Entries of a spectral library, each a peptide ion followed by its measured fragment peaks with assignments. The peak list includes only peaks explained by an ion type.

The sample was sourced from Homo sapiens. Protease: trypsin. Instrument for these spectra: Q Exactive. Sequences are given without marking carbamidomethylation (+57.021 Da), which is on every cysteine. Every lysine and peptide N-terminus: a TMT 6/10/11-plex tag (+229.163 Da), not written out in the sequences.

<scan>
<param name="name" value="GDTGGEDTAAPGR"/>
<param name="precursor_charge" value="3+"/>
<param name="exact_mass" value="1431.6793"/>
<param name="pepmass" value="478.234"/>
<mass_to_charge>112.087 141.065 145.097 155.081 158.092 159.076 165.100 173.092 175.119 187.071 189.086 199.071 215.113 217.081 230.170 232.140 287.191 312.166 329.193 383.203 400.229 402.217 471.266 475.271 485.254 503.265 532.291 560.286 572.314 589.312 617.308 669.329 687.339 718.355 746.349 861.376 944.410</mass_to_charge>
<y>12 13 12 23 29 11 19 15 88 22 14 30 14 15 39 22 12 88 94 11 87 74 85 18 22 43 12 81 35 36 100 13 16 37 41 41 11</y>
<label>"imm R-NH3" "internal-TG-H2O" "internal-TA-CO" "internal-PG" "y1-NH3" "internal-TG" "y3^2+" "internal-TA" "y1" "internal-GE" "internal-DT-CO" "internal-DT-H2O" "y2-NH3" "internal-DT" "cleaved tag" "y2" "b1" "y3-NH3" "y3" "y4-NH3" "y4" "b2" "y5" "a3" "b3-H2O" "b3" "a4" "b4" "y6" "a5" "b5" "y7-H2O" "y7" "a6" "b6" "b7" "b8-H2O"</label>
</scan>
Confidence: near certain

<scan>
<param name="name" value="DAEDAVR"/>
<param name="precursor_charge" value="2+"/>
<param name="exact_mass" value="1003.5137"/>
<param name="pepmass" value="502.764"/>
<mass_to_charge>112.087 143.117 158.092 159.076 171.113 175.119 187.071 201.087 230.170 245.076 257.160 298.103 316.113 345.197 345.224 387.150 388.240 416.233 460.251 517.281 545.277 589.292 660.297 703.346 731.338 802.415 830.405</mass_to_charge>
<y>10 7 30 5 7 100 6 3 27 3 7 3 12 19 37 5 4 19 5 4 17 12 75 5 22 4 4</y>
<label>"imm R-NH3" "internal-AV-CO" "y1-NH3" "internal-DA-CO" "internal-AV" "y1" "internal-DA" "internal-AE" "cleaved tag" "internal-ED" "y2-NH3" "internal-AED-H2O" "internal-AED" "b1" "y3" "internal-AEDA" "a2" "b2" "y4" "a3" "b3" "y5" "b4" "a5" "b5" "a6" "b6"</label>
</scan>
Confidence: near certain

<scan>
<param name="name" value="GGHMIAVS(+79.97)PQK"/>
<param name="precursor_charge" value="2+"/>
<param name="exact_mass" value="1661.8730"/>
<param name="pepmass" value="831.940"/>
<mass_to_charge>110.071 230.170 269.106 287.191 316.217 344.213 376.275 453.276 481.271 504.333 584.316 601.385 612.311 670.406 697.402 725.395 768.436 769.476 782.958 796.432 840.511 867.506 895.498 953.592 964.517 1084.636</mass_to_charge>
<y>9 100 4 10 5 13 47 30 51 5 28 46 68 17 19 42 5 16 57 37 21 5 16 13 18 11</y>
<label>"imm H" "cleaved tag" "internal-HM" "b1" "a2" "b2" "y1" "a3" "b3" "y2" "a4" "y3" "b4" "y4-H3PO4" "a5" "b5" "a6" "y5-H3PO4" "parent-H3PO4^2+" "b6" "y6-H3PO4" "a7" "b7" "y7-H3PO4" "b8-H3PO4" "y8-H3PO4"</label>
</scan>
Confidence: near certain

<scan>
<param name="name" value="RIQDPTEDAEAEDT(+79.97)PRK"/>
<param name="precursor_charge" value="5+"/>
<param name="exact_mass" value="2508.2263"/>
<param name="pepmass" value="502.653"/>
<mass_to_charge>173.092 183.076 193.639 201.087 230.170 254.160 306.705 314.210 315.218 356.736 362.719 371.723 376.275 414.250 420.249 443.177 461.768 470.774 478.771 482.329 499.355 514.289 515.349 518.754 535.295 563.278 578.811 583.802 592.808 610.386 612.401 614.330 618.793 628.328 725.413 742.439</mass_to_charge>
<y>5 3 3 6 23 4 5 7 73 17 3 100 15 15 6 4 16 13 10 4 3 32 4 4 14 10 14 4 63 4 6 4 3 7 11 15</y>
<label>"internal-AE-CO" "internal-AE-H2O" "b1^2+" "internal-AE" "cleaved tag" "internal-PR" "y3-NH3^2+" "b3^2+" "y3^2+" "y4-H3PO4^2+" "b4-H2O^2+" "b4^2+" "y1" "y5-H3PO4^2+" "b5^2+" "internal-DPTE" "b6-H2O^2+" "b6^2+" "y6-H3PO4^2+" "b2-NH3" "b2" "y7-H3PO4^2+" "y2-NH3" "y6-H2O^2+" "b7^2+" "y7^2+" "y8-H3PO4^2+" "b8-H2O^2+" "b8^2+" "b3-NH3" "y3-NH3" "y9-H3PO4^2+" "y8-H2O^2+" "b9^2+" "b4-NH3" "b4"</label>
</scan>
Confidence: near certain

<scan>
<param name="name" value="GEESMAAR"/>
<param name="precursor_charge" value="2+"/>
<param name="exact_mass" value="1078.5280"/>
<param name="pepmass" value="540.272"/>
<mass_to_charge>112.087 115.086 143.081 158.092 175.089 175.119 203.085 219.079 229.129 230.170 241.081 246.155 259.092 290.116 300.166 317.193 388.238 416.233 448.233 517.282 518.238 535.264 545.275 604.313 614.295 632.307 664.306 735.353 745.338 763.346 806.392 834.384</mass_to_charge>
<y>23 16 6 40 4 100 5 4 14 48 9 4 7 6 11 4 12 20 5 11 4 30 36 20 16 73 17 32 8 55 8 21</y>
<label>"imm R-NH3" "internal-AA-CO" "internal-AA" "y1-NH3" "internal-MA-CO" "y1" "internal-MA" "internal-SM" "y2-NH3" "cleaved tag" "internal-EE-H2O" "y2" "internal-EE" "internal-SMA" "y3-NH3" "y3" "a2" "b2" "y4" "a3" "y5-NH3" "y5" "b3" "a4" "b4-H2O" "b4" "y6" "a5" "b5-H2O" "b5" "a6" "b6"</label>
</scan>
Confidence: near certain

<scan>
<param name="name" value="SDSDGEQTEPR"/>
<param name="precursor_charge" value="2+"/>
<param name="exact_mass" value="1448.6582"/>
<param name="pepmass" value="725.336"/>
<mass_to_charge>112.086 158.092 175.119 187.071 230.170 255.145 272.171 432.231 634.288 691.305 792.359 816.382 820.350 1018.442 1178.493</mass_to_charge>
<y>15 19 54 14 48 36 100 11 43 13 22 48 30 23 19</y>
<label>"imm R-NH3" "y1-NH3" "y1" "internal-GE" "cleaved tag" "y2-NH3" "y2" "b2" "b4" "b5" "a6" "y7" "b6" "y9" "b9"</label>
</scan>
Confidence: near certain